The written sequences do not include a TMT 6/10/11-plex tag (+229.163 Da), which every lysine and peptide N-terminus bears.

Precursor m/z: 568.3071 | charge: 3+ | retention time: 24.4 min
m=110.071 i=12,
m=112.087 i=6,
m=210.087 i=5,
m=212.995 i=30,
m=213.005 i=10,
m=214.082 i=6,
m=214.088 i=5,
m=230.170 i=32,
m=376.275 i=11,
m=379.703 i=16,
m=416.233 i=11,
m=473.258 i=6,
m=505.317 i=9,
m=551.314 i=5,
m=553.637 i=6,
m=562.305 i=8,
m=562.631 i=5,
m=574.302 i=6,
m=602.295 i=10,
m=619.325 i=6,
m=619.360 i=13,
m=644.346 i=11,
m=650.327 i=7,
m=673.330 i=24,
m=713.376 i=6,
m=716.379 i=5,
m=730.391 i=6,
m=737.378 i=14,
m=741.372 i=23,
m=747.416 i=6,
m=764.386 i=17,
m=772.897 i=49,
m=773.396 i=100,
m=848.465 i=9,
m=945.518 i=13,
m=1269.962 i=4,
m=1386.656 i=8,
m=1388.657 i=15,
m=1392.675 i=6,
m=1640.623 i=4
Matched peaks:
112.087 imm(R-NH3)
230.170 whole tag
376.275 y1+
379.703 b5++
416.233 b2+
473.258 b3+
505.317 y2+
551.314 y7++
562.305 p-H2O+++
562.631 p-NH3+++
574.302 a4+
602.295 b4+
619.360 y3+
644.346 y9++
730.391 y4-NH3+
741.372 b5-NH3+
747.416 y4+
848.465 y5+
945.518 y6+
Call: GEGERPTQNEK
Chance of being right: 99%
Calculated mass: 1701.9052 Da
Mass error: -3.3 ppm
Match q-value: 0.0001
From protein: Heterogeneous nuclear ribonucleoprotein M (HNRNPM, A0A9L0T5R9)
Location: 104-114
Taxon: Equus caballus

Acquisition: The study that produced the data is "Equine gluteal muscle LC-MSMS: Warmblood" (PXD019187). Species sampled: Equus caballus. Sample conditions: strain: Warmblood; material: gluteus medius muscle; mixed groups: myofibrillar myopathy and control horses in one TMT10 set; extract: RIPA buffer protein extract, tryptic peptides. The protease here was trypsin. MS instrument: Q Exactive HF.